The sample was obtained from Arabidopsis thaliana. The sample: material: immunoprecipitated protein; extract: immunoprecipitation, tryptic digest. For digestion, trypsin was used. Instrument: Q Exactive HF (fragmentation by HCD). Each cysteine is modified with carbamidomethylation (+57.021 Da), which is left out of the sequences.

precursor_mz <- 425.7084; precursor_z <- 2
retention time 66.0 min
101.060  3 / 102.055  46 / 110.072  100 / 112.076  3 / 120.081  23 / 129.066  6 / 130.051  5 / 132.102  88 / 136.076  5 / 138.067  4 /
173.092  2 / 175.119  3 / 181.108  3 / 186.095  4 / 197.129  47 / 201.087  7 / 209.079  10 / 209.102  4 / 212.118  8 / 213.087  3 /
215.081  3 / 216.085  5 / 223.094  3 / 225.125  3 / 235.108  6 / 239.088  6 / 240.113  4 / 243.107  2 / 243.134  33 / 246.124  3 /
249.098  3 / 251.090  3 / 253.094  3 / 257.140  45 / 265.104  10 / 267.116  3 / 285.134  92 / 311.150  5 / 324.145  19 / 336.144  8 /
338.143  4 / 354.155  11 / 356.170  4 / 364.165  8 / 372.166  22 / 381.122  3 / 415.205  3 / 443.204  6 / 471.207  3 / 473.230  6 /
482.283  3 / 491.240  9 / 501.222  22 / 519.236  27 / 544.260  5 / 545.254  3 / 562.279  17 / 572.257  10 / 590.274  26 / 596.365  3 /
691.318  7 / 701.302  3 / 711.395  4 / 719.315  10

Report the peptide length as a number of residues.
Number of residues: 7.

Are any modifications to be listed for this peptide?
No, there is none to report.

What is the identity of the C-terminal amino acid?
That is leucine or isoleucine (L/I).

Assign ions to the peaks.
132.102 -> y1, 285.134 -> b2, 372.166 -> b3, 519.236 -> b4, 590.274 -> b5, 719.315 -> b6, 243.134 -> y2-H2O, 354.155 -> b3-H2O, 501.222 -> b4-H2O, 572.257 -> b5-H2O, 701.302 -> b6-H2O, 257.140 -> a2, 491.240 -> a4, 562.279 -> a5, 691.318 -> a6, 173.092 -> int AE-CO, 201.087 -> int AE, 235.108 -> int FS, 102.055 -> E immonium, 110.072 -> H immonium, 120.081 -> F immonium

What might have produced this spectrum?
HFSFAEI, 95%

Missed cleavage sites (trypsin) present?
There are none.

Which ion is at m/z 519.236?
The peak at m/z 519.236 is b4: the first 4 residues (HFSF), charge 1+.

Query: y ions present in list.
y1.

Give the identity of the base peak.
The peak at m/z 110.072 is the ion H immonium, which here means the immonium ion of histidine.